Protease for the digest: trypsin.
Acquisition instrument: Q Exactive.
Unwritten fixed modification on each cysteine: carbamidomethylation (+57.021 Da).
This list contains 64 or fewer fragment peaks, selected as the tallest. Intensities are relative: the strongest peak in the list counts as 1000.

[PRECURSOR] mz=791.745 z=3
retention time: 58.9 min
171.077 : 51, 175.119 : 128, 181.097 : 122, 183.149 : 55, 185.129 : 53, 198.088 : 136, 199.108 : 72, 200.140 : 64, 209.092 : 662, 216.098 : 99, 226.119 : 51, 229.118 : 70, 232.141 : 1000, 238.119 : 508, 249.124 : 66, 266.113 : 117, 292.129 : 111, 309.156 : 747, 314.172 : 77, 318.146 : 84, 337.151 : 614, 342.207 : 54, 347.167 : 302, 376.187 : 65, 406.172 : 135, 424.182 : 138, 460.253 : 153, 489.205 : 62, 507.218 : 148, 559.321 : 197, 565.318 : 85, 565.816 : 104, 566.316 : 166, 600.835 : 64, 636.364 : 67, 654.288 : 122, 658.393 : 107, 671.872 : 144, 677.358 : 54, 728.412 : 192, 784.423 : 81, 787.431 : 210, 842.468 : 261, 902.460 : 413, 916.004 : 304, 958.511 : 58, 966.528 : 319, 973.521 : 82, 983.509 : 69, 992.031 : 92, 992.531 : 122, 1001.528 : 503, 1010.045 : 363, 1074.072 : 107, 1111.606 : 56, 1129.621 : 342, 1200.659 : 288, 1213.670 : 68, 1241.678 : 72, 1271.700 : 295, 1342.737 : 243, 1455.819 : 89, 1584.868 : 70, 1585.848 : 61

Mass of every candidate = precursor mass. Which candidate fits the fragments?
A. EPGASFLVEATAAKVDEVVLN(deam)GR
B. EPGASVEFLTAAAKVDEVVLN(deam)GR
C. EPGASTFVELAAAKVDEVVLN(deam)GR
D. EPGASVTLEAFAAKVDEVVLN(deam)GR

C = EPGASTFVELAAAKVDEVVLN(deam)GR. Matched b and y ions by option: 17 for A, 19 for B, 24 for C and 17 for D.

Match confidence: high
Ions assigned:
* 175.119 = y1
* 185.129 = int LA
* 198.088 = int GAS-H2O
* 199.108 = a2
* 200.140 = int AK
* 209.092 = b2-H2O
* 216.098 = int GAS
* 226.119 = int PGA
* 229.118 = int VE
* 232.141 = y2
* 249.124 = int TF
* 266.113 = b3-H2O
* 314.172 = int ELA
* 337.151 = b4-H2O
* 347.167 = y3
* 376.187 = int FVE
* 424.182 = b5-H2O
* 460.253 = y4
* 559.321 = y5
* 565.318 = y10(2+)
* 565.816 = y10(2+)+i
* 600.835 = y11(2+)
* 658.393 = y6
* 671.872 = y13(2+)
* 728.412 = y14(2+)
* 784.423 = y15-NH3(2+)
* 787.431 = y7
* 842.468 = y16(2+)
* 902.460 = y8
* 916.004 = y17(2+)
* 966.528 = y18(2+)
* 983.509 = y9-H2O
* 1001.528 = y9
* 1010.045 = y19(2+)
* 1074.072 = y21(2+)
* 1111.606 = y10-H2O
* 1129.621 = y10
* 1200.659 = y11
* 1271.700 = y12
* 1342.737 = y13
* 1455.819 = y14
* 1584.868 = y15